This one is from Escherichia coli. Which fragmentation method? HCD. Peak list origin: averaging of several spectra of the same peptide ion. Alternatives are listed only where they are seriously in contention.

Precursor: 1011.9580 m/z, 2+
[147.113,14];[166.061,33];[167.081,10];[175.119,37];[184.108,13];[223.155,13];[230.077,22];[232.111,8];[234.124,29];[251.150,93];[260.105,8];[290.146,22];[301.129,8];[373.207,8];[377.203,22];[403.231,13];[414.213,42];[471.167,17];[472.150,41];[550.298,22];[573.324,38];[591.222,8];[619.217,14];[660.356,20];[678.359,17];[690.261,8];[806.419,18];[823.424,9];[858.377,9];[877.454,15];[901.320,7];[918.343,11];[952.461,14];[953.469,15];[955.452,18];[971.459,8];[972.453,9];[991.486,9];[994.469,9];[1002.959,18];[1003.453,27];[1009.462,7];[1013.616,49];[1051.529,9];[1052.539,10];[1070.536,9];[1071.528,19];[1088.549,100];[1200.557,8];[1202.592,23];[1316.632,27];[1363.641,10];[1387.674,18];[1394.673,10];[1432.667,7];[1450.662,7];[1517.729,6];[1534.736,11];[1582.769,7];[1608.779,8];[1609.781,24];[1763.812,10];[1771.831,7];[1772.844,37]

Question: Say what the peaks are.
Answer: 175.119 y(1), 290.146 y(2), 403.231 y(3), 550.298 y(4), 678.359 y(5), 806.419 y(6), 877.454 y(7), 1088.549 y(9), 1202.592 y(10), 1316.632 y(11), 1387.674 y(12), 1534.736 y(13), 1763.812 y(16), 260.105 b(2), 1070.536 y(9)-H2O, 1071.528 y(9)-NH3, 1517.729 y(13)-NH3, 471.167 b(5)-H2O, 472.150 b(5)-NH3, 619.217 b(6)-NH3, 690.261 b(7)-NH3, 918.343 b(9)-NH3, 232.111 a(2), 1002.959 p-H2O(2+), 1003.453 p-NH3(2+), 230.077 int GGD

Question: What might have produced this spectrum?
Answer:
1. QMGGDFANNPNAQQFIDR - very high

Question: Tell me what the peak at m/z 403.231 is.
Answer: Peak m/z 403.231 -> y(3): the last 3 residues (IDR), charge 1+.

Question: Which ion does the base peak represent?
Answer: m/z 1088.549 is assigned as y(9), that is, the last 9 residues (PNAQQFIDR), charge 1+.

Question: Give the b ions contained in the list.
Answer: b2.

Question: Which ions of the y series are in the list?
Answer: y1, y2, y3, y4, y5, y6, y7, y9, y10, y11, y12, y13 and y16.